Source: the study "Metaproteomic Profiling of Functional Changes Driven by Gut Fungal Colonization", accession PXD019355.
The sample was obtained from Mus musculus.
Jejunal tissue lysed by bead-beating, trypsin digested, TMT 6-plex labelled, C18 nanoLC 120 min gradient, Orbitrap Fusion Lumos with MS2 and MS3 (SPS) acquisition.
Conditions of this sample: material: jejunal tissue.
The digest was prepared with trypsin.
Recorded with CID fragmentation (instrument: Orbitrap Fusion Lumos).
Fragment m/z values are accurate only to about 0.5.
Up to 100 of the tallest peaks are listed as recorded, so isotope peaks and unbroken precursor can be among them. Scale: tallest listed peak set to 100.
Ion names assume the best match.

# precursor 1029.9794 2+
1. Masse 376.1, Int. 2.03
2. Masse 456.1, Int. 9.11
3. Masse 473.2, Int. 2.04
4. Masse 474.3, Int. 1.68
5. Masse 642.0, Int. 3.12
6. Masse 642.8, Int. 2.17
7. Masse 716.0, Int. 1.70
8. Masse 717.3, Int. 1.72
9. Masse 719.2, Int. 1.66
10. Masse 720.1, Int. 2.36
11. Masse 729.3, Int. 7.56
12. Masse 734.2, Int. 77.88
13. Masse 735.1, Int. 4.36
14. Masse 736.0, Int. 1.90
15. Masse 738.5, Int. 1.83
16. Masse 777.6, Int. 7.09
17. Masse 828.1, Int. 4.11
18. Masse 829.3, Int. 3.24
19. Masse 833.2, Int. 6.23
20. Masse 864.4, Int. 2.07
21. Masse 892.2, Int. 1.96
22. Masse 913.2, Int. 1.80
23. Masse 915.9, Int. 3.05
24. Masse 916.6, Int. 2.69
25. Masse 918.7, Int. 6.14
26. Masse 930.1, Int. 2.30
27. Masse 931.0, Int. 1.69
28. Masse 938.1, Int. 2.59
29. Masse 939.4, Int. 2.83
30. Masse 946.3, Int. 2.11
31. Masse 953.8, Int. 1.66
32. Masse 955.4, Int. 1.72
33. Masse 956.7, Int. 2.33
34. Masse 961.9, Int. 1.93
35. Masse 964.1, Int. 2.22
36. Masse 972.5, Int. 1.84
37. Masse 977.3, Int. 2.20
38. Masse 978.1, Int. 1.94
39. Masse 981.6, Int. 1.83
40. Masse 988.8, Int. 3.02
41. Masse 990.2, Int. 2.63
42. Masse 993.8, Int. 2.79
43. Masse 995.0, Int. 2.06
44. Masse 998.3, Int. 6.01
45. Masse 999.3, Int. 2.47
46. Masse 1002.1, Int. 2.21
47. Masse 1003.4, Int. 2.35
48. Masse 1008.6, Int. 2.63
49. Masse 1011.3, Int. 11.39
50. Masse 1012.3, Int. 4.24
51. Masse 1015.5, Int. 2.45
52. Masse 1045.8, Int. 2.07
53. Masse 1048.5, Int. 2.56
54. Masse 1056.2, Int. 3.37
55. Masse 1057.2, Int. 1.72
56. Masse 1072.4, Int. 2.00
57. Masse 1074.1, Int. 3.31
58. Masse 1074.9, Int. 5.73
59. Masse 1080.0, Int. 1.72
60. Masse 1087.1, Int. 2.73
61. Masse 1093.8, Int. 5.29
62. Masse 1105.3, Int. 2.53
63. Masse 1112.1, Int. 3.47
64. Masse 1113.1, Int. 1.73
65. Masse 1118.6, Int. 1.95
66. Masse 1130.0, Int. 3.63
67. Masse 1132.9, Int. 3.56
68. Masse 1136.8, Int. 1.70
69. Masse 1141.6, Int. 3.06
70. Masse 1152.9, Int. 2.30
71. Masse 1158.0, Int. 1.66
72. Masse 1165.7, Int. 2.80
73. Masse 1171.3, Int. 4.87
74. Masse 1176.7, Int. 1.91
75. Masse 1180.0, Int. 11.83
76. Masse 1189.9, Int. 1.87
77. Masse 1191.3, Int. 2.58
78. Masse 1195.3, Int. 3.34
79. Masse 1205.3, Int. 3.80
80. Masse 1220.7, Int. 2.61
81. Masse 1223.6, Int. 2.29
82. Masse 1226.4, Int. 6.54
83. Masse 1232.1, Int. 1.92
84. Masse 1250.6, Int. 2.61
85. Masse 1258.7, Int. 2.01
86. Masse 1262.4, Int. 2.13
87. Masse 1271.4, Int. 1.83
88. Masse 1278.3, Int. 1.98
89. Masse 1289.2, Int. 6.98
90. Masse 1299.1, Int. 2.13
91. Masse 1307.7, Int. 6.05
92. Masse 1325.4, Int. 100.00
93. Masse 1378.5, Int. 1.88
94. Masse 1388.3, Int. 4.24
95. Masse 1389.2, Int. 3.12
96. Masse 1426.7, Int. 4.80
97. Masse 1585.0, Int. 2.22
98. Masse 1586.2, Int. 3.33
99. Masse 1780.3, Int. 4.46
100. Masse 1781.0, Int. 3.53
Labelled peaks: 734.2 is y6; 833.2 is y7; 1195.3 is y10; 864.4 is b6; 1011.3 is b7; 1226.4 is b9; 1325.4 is b10; 735.1 is y6 isotope; 1012.3 is b7 isotope
Best match: [+229.1629]-DFGDLSFTNVPQDDPY, favoured, 65%
Observed mass: 2057.944 Da